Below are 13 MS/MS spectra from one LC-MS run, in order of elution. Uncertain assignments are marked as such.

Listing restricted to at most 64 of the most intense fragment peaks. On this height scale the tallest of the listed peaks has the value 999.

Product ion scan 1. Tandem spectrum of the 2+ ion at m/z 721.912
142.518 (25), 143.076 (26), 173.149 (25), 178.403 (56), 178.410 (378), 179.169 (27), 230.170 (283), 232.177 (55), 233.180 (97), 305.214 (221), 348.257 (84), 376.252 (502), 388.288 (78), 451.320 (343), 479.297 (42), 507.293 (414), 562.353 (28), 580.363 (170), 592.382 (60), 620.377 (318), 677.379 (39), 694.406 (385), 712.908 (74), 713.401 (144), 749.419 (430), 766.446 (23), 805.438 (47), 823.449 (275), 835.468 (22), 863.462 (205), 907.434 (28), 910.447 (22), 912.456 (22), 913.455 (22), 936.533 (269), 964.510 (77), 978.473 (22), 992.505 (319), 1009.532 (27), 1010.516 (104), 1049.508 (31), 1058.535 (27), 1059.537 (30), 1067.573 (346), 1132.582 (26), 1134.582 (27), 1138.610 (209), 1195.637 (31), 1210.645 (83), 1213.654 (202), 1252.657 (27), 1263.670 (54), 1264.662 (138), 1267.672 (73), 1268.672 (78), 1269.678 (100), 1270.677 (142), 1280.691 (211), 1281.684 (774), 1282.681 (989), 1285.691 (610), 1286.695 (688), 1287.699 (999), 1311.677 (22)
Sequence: [TMTpro]-AMLENEK[TMTpro]
Certainty: confident, 99%
Other candidates: none found
Theoretical neutral mass: 1441.8096 Da
Share of listed intensity explained: 41%
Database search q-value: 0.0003
What each peak is:
b1+ 376.252
b4+ 749.419
b2+ 507.293
y3+ 694.406
y6+ 1067.573
y1+ 451.320
b6+ 992.505
b3+ 620.377
y4+ 823.449
y5+ 936.533
whole tag 305.214
b5+ 863.462
y2+ 580.363
precursor-NH3++ 713.401
a1+ 348.257
a6+ 964.510
precursor-H2O++ 712.908
a3+ 592.382
y4-H2O+ 805.438
a2+ 479.297
y3-NH3+ 677.379
y2-H2O+ 562.353
a5+ 835.468

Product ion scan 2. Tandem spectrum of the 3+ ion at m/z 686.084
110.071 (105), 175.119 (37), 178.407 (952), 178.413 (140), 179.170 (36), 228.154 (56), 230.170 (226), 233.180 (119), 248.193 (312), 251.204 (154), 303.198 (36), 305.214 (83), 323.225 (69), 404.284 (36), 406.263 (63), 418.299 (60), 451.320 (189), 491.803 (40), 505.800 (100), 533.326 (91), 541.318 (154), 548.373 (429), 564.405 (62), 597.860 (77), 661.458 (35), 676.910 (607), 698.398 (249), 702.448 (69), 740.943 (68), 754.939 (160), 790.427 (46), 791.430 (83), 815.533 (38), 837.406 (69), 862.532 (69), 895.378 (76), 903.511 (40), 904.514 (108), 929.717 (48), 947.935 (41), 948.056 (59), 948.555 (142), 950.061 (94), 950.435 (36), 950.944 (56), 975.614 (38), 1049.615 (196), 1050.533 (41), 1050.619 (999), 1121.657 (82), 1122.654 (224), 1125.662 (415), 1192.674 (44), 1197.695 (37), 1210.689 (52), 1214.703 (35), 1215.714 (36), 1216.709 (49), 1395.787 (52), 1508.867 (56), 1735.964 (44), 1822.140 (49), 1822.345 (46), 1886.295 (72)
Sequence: [TMTpro]-LRVIVESASNIPK[TMTpro] + a sodium ion in place of a proton (+21.982 Da) (site open)
Certainty: tentative, 40%
Other candidates: anything else - tentative, 60%
What each peak is:
y2+ 548.373
b10++ 698.398
y1+ 451.320
b11++ 754.939
whole tag 305.214
b8++ 597.860
y5+ 862.532
b1+ 418.299
b11+ 1508.867
b10+ 1395.787
y3+ 661.458

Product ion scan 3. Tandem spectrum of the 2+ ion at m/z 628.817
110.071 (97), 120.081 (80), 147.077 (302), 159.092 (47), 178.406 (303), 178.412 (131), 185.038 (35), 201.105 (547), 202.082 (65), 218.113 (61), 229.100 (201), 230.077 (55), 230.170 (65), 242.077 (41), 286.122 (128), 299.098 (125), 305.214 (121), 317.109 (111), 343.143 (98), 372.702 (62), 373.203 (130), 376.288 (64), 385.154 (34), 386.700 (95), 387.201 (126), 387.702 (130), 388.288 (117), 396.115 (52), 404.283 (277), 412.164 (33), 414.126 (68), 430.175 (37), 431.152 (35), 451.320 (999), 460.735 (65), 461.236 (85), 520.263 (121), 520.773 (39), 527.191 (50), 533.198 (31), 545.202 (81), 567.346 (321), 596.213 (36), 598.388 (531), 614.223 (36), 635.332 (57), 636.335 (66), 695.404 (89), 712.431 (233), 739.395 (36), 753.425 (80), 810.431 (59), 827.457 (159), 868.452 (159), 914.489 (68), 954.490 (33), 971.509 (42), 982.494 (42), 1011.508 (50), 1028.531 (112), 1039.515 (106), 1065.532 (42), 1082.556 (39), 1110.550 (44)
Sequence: [TMTpro]-VYWDNGAQ
Certainty: confident, 99%
Other candidates: none found
Theoretical neutral mass: 1255.6158 Da
Share of listed intensity explained: 21%
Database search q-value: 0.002
What each peak is:
b2+ 567.346
y1+ 147.077
b1+ 404.283
b4+ 868.452
whole tag 305.214
b6+ 1039.515
b3+ 753.425
a1+ 376.288
y2+ 218.113
immonium W 159.092
b7+ 1110.550
b5+ 982.494
a7+ 1082.556

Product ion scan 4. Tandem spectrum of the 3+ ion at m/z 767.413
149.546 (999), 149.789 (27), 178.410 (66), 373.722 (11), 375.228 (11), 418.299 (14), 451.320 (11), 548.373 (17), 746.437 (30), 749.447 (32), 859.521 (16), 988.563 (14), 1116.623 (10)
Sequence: [TMTpro]-ALQELESSTSNSPSNK[TMTpro]
Certainty: fairly confident, 90%
Other candidates: none found
Theoretical neutral mass: 2299.2153 Da
Share of listed intensity explained: 9%
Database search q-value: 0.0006
What each peak is:
y4+ 749.447
b4+ 746.437
b5+ 859.521
b6+ 988.563
y1+ 451.320
y4++ 375.228

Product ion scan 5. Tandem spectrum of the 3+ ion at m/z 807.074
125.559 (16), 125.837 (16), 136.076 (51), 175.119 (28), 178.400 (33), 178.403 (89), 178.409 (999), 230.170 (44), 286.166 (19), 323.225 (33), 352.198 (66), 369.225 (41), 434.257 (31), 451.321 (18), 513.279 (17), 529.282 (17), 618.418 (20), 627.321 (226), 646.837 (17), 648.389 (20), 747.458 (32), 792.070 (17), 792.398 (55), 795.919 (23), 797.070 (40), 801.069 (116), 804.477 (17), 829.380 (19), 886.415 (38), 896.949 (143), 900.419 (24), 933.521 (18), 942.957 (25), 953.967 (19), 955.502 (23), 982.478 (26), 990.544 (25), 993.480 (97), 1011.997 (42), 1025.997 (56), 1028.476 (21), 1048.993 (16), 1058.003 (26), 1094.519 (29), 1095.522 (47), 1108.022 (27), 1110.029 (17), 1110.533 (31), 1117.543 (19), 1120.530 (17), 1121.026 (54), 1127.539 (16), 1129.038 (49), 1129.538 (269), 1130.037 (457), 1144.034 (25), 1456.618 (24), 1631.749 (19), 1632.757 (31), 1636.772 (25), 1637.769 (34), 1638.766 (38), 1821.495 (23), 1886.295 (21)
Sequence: unidentified

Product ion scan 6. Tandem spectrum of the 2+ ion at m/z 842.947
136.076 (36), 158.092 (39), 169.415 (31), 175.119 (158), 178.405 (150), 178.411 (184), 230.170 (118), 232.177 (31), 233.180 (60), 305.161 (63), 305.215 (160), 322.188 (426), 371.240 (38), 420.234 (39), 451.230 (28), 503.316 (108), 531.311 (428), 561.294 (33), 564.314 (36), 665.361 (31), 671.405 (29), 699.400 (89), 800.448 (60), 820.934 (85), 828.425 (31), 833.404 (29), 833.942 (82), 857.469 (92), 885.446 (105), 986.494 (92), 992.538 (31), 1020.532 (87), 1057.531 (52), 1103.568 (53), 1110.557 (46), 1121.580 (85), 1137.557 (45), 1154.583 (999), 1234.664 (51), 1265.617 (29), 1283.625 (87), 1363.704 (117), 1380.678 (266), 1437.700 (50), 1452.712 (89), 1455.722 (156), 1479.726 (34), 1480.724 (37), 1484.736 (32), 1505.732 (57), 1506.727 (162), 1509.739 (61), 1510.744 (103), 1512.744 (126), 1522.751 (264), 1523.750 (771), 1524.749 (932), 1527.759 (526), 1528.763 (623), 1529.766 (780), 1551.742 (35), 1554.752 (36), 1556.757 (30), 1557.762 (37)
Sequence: [TMTpro]-PEPATGYTLEFR
Certainty: confident, 99%
Other candidates: none found
Theoretical neutral mass: 1683.8793 Da
Share of listed intensity explained: 38%
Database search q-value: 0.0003
What each peak is:
y10+ 1154.583
b2+ 531.311
y2+ 322.188
whole tag 305.215
y1+ 175.119
b10+ 1363.704
a2+ 503.316
y7+ 885.446
y8+ 986.494
b6+ 857.469
b4+ 699.400
y11+ 1283.625
b7+ 1020.532
b8+ 1121.580
precursor-H2O++ 833.942
y2-NH3+ 305.161
b5+ 800.448
b8-H2O+ 1103.568
y9+ 1057.531
b9+ 1234.664
y10-NH3+ 1137.557
y1-NH3+ 158.092
immonium Y 136.076
y4+ 564.314
y5+ 665.361
a7+ 992.538
y6+ 828.425
y11-H2O+ 1265.617
a4+ 671.405
y3+ 451.230

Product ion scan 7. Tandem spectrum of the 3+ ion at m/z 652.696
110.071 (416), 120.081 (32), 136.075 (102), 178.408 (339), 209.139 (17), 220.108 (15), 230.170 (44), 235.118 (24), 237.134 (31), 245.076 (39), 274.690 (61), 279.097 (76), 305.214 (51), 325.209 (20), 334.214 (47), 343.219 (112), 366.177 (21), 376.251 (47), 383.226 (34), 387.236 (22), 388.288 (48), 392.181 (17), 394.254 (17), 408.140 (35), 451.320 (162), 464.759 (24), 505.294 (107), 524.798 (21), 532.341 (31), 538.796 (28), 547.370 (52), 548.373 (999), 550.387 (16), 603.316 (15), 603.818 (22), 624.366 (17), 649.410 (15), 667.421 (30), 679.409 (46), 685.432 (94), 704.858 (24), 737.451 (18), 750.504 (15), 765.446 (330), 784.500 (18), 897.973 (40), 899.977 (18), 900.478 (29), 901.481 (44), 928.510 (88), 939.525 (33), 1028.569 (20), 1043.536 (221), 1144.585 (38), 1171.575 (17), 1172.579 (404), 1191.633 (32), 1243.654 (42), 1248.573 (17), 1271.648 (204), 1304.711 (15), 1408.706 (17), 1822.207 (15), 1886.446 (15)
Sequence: [TMTpro]-AEFLYDEVHPK[TMTpro]
Certainty: confident, 99%
Other candidates: none found
Theoretical neutral mass: 1955.0650 Da
Share of listed intensity explained: 78%
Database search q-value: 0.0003
What each peak is:
y2+ 548.373
immonium H 110.071
b7+ 1172.579
b4+ 765.446
b6+ 1043.536
b8+ 1271.648
y1+ 451.320
y3++ 343.219
b2+ 505.294
immonium Y 136.075
y3+ 685.432
b5+ 928.510
int. YD 279.097
y2++ 274.690
whole tag 305.214
b1+ 376.251
a8+ 1243.654
int. DE 245.076
a7+ 1144.585
int. YDE 408.140
immonium F 120.081
y7+ 1191.633
int. VH 237.134
y3-H2O+ 667.421
b9++ 704.858
int. HP 235.118
int. EVH 366.177
y6+ 1028.569
a4+ 737.451
y4+ 784.500
int. LYD 392.181
b9+ 1408.706
int. VH-CO 209.139
a3+ 624.366
y8+ 1304.711

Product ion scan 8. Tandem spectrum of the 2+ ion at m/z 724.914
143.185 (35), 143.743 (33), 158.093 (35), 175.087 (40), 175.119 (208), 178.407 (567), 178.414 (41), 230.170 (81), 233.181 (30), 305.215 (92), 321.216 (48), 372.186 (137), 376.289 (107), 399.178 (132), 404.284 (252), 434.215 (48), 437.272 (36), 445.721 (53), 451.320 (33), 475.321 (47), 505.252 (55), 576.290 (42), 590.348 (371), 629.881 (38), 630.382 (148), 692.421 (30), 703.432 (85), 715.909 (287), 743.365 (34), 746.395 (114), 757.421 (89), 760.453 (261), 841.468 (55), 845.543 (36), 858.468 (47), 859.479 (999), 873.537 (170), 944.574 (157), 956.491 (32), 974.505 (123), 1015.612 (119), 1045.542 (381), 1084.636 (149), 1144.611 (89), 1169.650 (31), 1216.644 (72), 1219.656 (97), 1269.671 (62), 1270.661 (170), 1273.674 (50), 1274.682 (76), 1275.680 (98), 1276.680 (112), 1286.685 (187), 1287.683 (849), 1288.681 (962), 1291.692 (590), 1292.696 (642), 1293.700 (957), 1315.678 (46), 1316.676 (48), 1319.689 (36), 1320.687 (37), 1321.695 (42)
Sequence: [TMTpro]-VADIGLAAW[Oxidation]GR
Certainty: leaning, 75%
Other candidates: anything else - doubtful, 25%
What each peak is:
y8+ 859.479
y10+ 1045.542
b3+ 590.348
precursor-H2O++ 715.909
b5+ 760.453
b1+ 404.284
y1+ 175.119
b6+ 873.537
b7+ 944.574
y9+ 974.505
b8+ 1015.612
y7+ 746.395
a1+ 376.289
whole tag 305.215
b4+ 703.432
y4+ 505.252
y3+ 434.215
b2+ 475.321
y5+ 576.290
a6+ 845.543
y1-NH3+ 158.093
y9-H2O+ 956.491

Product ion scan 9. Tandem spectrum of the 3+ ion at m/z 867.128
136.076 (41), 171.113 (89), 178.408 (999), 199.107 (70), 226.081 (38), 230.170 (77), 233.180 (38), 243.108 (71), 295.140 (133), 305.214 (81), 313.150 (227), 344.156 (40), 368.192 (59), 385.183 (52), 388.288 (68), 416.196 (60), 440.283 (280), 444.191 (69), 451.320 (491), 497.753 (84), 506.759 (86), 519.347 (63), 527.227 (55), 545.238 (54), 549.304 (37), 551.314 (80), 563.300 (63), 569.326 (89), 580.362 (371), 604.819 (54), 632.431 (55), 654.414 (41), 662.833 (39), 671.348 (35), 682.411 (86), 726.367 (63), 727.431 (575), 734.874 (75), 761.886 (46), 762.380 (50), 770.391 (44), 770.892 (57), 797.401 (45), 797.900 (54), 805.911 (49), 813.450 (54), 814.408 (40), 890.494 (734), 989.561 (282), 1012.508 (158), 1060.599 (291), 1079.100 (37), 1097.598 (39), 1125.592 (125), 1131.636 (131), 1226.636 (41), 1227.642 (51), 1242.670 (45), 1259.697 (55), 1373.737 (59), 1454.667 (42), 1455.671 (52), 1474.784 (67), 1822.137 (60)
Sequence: [TMTpro]-PTNMTYITNQAAVYFEK[TMTpro]
Certainty: confident, 99%
Other candidates: none found
Theoretical neutral mass: 2598.3649 Da
Share of listed intensity explained: 51%
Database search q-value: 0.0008
What each peak is:
y4+ 890.494
y3+ 727.431
y1+ 451.320
y2+ 580.362
y6+ 1060.599
y5+ 989.561
b6+ 1012.508
y7+ 1131.636
b7+ 1125.592
int. AV 171.113
whole tag 305.214
int. NQ 243.108
y10+ 1474.784
y9+ 1373.737
y8+ 1259.697
int. NQAA 385.183
b8+ 13C 1227.642
y8-NH3+ 1242.670
b8+ 1226.636
immonium Y 136.076
int. TNQ 344.156
a7+ 1097.598

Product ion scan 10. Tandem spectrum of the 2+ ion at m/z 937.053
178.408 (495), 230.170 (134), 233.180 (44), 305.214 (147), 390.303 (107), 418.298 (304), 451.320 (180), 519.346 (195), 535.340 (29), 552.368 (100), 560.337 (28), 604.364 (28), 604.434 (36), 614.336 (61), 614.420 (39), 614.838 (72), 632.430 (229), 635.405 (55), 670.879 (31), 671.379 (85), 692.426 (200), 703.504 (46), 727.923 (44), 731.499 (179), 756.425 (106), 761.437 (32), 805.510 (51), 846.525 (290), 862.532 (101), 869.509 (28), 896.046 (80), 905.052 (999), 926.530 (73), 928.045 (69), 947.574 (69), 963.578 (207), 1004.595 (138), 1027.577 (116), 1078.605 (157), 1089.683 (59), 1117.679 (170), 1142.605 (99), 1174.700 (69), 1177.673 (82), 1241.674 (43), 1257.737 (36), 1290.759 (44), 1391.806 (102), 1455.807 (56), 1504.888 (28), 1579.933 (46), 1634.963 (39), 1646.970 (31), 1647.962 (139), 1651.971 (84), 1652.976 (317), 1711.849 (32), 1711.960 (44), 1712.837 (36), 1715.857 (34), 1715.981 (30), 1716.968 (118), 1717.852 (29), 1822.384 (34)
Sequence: [TMTpro]-LTIVDTGIGM[Oxidation]TK[TMTpro]
Certainty: tentative, 50%
Other candidates: [TMTpro]-LTLVDTGIGM[Oxidation]TK[TMTpro] - tentative, 50%
The I/L forms fit the peaks equally well.
What each peak is under the best match:
precursor-CH4SO++ 905.052
b1+ 418.298
b5+ 846.525
b3+ 632.430
y7-CH4SO+ 963.578
y4-CH4SO+ 692.426
b2+ 519.346
y1+ 451.320
b4+ 731.499
b8+ 1117.679
y8-CH4SO+ 1078.605
whole tag 305.214
b7+ 1004.595
y7+ 1027.577
a1+ 390.303
y4+ 756.425
y11-CH4SO+ 1391.806
y6-CH4SO+ 862.532
y2+ 552.368
y8+ 1142.605
y9-CH4SO+ 1177.673
y6+ 926.530
b9+ 1174.700
b6+ 947.574
precursor-H2O++ 928.045
a8+ 1089.683
y11+ 1455.807
y3-CH4SO+ 635.405
y5-CH4SO+ 805.510
a4+ 703.504
y10-CH4SO+ 1290.759
y9+ 1241.674
b3-H2O+ 614.420
a3+ 604.434
b10-CH4SO+ 1257.737
y2-NH3+ 535.340
y5+ 869.509

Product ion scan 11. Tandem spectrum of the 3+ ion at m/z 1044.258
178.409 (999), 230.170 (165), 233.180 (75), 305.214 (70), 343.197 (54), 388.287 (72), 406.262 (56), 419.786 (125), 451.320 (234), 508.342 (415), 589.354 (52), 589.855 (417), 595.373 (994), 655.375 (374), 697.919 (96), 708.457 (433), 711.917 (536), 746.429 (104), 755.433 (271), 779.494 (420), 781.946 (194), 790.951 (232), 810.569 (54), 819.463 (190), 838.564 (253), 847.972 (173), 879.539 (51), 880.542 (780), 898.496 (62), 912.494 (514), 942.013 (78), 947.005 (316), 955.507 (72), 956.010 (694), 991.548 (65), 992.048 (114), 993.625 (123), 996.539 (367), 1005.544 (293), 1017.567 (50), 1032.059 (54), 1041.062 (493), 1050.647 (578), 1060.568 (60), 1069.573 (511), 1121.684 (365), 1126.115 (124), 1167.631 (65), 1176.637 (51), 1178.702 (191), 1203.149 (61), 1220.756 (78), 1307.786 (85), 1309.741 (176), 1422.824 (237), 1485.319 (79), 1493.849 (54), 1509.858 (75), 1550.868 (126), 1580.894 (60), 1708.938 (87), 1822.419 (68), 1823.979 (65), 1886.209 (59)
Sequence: [TMTpro]-TK[TMTpro]PQDMISAGGESVAGITAISGK[TMTpro]
Certainty: confident, 99%
Other candidates: none found
Theoretical neutral mass: 3129.7525 Da
Share of listed intensity explained: 85%
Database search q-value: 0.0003
What each peak is:
y3+ 595.373
y6+ 880.542
b13++ 956.010
y8+ 1050.647
b7++ 711.917
b12++ 912.494
b16++ 1069.573
b15++ 1041.062
y4+ 708.457
y5+ 779.494
b5++ 589.855
y2+ 508.342
b6++ 655.375
b14-H2O++ 996.539
y9+ 1121.684
b13-H2O++ 947.005
b14++ 1005.544
b8++ 755.433
b2+ 838.564
b7+ 1422.824
y1+ 451.320
b9++ 790.951
b9-H2O++ 781.946
b5+ 1178.702
b10++ 819.463
b6+ 1309.741
b11++ 847.972
y14+ 1550.868
b2++ 419.786
b17++ 1126.115
y7+ 993.625
b8-H2O++ 746.429
y16+ 1708.938
y11+ 1307.786
y10+ 1220.756
b8+ 1509.858
whole tag 305.214
b12+ 1823.979
b18-H2O++ 1167.631
b19-H2O++ 1203.149
b16-H2O++ 1060.568
b9+ 1580.894
b1+ 406.262
int. AGIT 343.197
b15-H2O++ 1032.059
y13+ 1493.849
a2+ 810.569
b18++ 1176.637

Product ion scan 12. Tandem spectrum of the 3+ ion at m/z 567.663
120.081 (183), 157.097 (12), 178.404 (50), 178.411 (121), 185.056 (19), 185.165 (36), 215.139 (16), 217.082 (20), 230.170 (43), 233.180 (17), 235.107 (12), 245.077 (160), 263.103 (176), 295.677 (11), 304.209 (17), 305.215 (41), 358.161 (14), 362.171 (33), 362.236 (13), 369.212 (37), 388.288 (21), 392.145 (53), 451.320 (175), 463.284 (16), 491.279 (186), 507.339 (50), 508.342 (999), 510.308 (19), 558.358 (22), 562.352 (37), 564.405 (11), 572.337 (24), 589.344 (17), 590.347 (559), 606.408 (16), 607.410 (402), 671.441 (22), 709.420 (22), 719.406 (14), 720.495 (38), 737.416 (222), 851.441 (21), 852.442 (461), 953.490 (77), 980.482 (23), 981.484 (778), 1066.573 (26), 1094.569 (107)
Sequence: [TMTpro]-GEVFN[Deamidated]ELVGK[TMTpro]
Certainty: confident, 99%
Other candidates: none found
Theoretical neutral mass: 1699.9642 Da
Share of listed intensity explained: 90%
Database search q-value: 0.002
What each peak is:
y2+ 508.342
b6+ 981.484
b3+ 590.347
b5+ 852.442
y3+ 607.410
b4+ 737.416
b2+ 491.279
immonium F 120.081
int. FN[Deamidated] 263.103
y1+ 451.320
int. N[Deamidated]E 245.077
b7+ 1094.569
a6+ 953.490
int. FN[Deamidated]E 392.145
whole tag 305.215
y4+ 720.495
a3+ 562.352
int. VFN[Deamidated] 362.171
a7+ 1066.573
b3-H2O+ 572.337
a4+ 709.420
int. N[Deamidated]E-CO 217.082
y3++ 304.209
a2+ 463.284
int. N[Deamidated]EL 358.161
b4-H2O+ 719.406
b1+ 362.236
int. FN[Deamidated]-CO 235.107
int. VG 157.097

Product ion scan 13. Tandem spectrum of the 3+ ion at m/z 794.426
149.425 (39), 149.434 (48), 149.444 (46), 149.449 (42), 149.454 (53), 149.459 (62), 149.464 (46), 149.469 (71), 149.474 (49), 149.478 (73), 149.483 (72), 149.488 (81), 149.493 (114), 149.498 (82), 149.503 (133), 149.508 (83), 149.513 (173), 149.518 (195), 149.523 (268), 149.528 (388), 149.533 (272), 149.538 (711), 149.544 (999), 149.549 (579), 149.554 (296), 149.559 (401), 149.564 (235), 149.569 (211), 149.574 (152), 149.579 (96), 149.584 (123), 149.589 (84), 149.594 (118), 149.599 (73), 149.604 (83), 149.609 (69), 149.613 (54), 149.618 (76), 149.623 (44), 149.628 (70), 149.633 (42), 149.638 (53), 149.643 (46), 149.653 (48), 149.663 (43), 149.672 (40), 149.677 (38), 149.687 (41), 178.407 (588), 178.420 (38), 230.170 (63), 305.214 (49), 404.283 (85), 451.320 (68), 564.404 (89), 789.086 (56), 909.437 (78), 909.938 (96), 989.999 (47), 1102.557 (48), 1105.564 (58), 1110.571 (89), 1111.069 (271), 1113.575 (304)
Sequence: unidentified

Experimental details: The specimen is from Homo sapiens. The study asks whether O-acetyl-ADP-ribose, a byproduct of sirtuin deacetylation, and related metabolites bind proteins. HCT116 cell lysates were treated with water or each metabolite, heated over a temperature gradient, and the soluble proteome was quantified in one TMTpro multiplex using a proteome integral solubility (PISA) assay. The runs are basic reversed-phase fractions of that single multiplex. The sample: strain: HCT116; material: cell lysate; extract: soluble fraction after 48-58 °C heat gradient; multiplexed treatments: water control, O-acetyl-ADP-ribose, ADP-ribose, nicotinamide, NAD, AMP (1 mM each). Peptides were generated by digestion with trypsin. The measurements used Orbitrap Fusion Lumos as the mass spectrometer and HCD for fragmentation.